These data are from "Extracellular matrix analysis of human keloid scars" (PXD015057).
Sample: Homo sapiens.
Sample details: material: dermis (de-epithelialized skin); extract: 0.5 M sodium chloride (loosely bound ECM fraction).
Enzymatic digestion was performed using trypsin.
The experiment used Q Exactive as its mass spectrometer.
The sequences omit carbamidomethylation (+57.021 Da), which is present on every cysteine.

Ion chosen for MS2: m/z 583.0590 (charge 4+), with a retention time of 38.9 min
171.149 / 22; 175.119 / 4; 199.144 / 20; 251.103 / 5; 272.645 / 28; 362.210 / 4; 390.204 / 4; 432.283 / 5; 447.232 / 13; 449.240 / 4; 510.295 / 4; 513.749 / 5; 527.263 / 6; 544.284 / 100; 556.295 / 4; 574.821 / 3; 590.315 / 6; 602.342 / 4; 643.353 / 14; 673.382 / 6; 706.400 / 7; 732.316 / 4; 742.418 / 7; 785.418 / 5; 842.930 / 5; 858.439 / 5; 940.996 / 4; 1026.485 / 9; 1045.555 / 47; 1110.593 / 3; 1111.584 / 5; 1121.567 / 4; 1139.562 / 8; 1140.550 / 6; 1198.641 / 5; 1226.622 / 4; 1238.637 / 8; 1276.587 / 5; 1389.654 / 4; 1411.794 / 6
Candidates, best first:
#1 VVYSPVDGTRPSESIVVPGNTR: 0.99
Modifications: none | Mass error: -0.2 ppm | Explained intensity: 61% | Bonds covered: 11 of 21 | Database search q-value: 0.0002 | Precursor neutral mass: 2328.207 Da | Order not shown by the fragments: P5-V6, G8-I15, N20-T21
Assignments: a2 171.149, y1 175.119, b2 199.144, int. YS 251.103, y5^2 272.645, b3 362.210, y3 390.204, y4 447.232, b4 449.240, y5-17 527.263, y5 544.284, y6 643.353, y7 742.418, y15^2 785.418, y16^2 842.930, y18^2 940.996, y12-17 1238.637